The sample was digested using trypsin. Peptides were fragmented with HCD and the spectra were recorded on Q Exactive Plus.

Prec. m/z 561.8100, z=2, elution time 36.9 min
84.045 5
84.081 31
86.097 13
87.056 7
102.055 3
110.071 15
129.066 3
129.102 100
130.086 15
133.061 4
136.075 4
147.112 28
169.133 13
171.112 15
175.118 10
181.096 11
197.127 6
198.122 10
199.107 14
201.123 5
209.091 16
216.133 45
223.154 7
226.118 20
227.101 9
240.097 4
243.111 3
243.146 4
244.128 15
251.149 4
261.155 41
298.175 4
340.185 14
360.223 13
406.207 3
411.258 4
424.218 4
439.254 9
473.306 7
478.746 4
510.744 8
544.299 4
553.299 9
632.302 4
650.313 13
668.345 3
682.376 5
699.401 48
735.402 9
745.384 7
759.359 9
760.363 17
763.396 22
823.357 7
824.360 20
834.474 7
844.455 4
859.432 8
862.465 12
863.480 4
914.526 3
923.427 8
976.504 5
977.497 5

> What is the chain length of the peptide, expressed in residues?
The peptide is 10 residues long.

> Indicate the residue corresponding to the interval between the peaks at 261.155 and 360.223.
It works out to 99.068, which fits valine (V) (residue mass 99.068).

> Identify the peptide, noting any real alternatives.
[-17.0265]-QPSKPEIVNK (secure, 99%)

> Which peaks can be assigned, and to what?
y1-H2O (129.102); y6 (699.401); y2 (261.155); immonium K-NH3 (84.081); y1 (147.112); b7 (763.396); b2 (209.091); y1-NH3 (130.086); y2-NH3 (244.128); PEI internal (340.185); immonium L/I (86.097); y3 (360.223); b6 (650.313); b8 (862.465); a2 (181.096); prec-NH3++ (553.299); PEIV internal (439.254); a7 (735.402); y4 (473.306); a8 (834.474); b7-H2O (745.384); immonium N (87.056); b9 (976.504); a1 (84.045); y6-NH3 (682.376); b4 (424.218); b8-H2O (844.455); b6-H2O (632.302); y2-H2O (243.146); immonium E (102.055); y8 (914.526); b4-H2O (406.207)

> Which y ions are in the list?
y1, y2, y3, y4, y6 and y8.

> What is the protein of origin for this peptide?
CD166 antigen (Alcam, Q61490), residues 133 to 142.